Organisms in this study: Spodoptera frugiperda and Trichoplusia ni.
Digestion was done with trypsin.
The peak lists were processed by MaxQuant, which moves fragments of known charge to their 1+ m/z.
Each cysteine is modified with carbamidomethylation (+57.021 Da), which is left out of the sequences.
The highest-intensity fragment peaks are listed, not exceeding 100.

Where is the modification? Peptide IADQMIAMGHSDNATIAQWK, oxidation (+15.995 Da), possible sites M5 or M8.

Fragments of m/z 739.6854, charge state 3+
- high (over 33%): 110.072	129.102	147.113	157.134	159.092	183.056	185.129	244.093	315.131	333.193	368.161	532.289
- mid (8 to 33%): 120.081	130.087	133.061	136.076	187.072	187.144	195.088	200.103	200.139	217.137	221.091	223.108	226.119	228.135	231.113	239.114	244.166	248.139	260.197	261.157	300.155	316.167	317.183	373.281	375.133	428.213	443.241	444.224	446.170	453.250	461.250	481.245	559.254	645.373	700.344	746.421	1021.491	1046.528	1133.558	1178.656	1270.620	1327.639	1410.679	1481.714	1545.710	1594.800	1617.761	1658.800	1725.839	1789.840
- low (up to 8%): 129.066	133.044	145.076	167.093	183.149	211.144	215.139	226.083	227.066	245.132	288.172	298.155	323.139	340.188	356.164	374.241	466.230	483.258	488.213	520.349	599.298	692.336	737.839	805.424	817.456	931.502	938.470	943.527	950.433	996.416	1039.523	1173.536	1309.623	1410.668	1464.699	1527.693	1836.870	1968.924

The modification resides on M8; written in full, IADQMIAM[Oxidation]GHSDNATIAQWK. M8 accounts for b5 at 559.254, y14 at 1545.710 and y15 at 1658.800, which M5 cannot do.

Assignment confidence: confident
Ions assigned: 110.07 imm H | 129.10 y1-18 | 130.09 y1-17 | 147.11 y1 | 157.13 a2 | 159.09 imm W | 167.09 int. GH-28 | 185.13 b2 | 187.07 int. AD | 187.14 int. TI-28 | 195.09 int. GH | 200.10 int. AQ | 215.14 int. TI | 217.14 int. MI-28 | 244.09 int. DQ | 245.13 int. MI | 300.16 b3 | 315.13 int. ADQ | 316.17 y2-17 | 333.19 y2 | 375.13 int. DQM | 428.21 b4 | 443.24 y3-18 | 444.22 y3-17 | 446.17 int. ADQM | 461.25 y3 | 532.29 y4 | 559.25 b5 | 645.37 y5 | 737.84 y13^2+ | 746.42 y6 | 817.46 y7 | 931.50 y8 | 1046.53 y9 | 1133.56 y10 | 1270.62 y11 | 1309.62 y12-18 | 1327.64 y12 | 1410.68 y13-64 | 1481.71 y14-64 | 1527.69 y14-18 | 1545.71 y14 | 1594.80 y15-64 | 1658.80 y15 | 1725.84 y16-64 | 1789.84 y16 | 1968.92 y18-64